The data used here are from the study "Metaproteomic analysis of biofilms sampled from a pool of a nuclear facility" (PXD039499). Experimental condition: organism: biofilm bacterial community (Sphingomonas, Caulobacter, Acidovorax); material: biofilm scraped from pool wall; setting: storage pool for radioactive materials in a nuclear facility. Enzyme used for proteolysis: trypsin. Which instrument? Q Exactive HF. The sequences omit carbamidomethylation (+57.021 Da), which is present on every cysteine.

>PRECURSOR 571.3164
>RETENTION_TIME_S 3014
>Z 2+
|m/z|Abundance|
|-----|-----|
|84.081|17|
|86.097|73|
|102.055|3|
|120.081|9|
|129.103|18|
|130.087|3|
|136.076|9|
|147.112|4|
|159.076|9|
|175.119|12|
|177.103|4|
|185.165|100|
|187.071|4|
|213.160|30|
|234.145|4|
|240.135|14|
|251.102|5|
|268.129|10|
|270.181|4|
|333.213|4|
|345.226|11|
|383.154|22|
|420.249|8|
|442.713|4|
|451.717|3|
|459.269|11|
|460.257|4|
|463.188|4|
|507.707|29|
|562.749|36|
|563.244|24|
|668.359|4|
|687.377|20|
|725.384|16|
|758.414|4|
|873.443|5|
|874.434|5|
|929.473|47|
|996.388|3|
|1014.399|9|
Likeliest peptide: LVGFGTFSVSK, 99%
Precursor mass error: +0.3 ppm; Bond coverage: 8 of 10; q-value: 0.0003; Measured neutral mass: 1140.618 Da
Fragment matches: 84.081 imm(K-NH3), 86.097 imm(L/I), 120.081 imm(F), 129.103 y1-H2O, 130.087 y1-NH3, 147.112 y1, 159.076 GT internal, 185.165 a2, 213.160 b2, 234.145 y2, 270.181 b3, 333.213 y3, 420.249 y4, 668.359 y6, 725.384 y7, 929.473 y9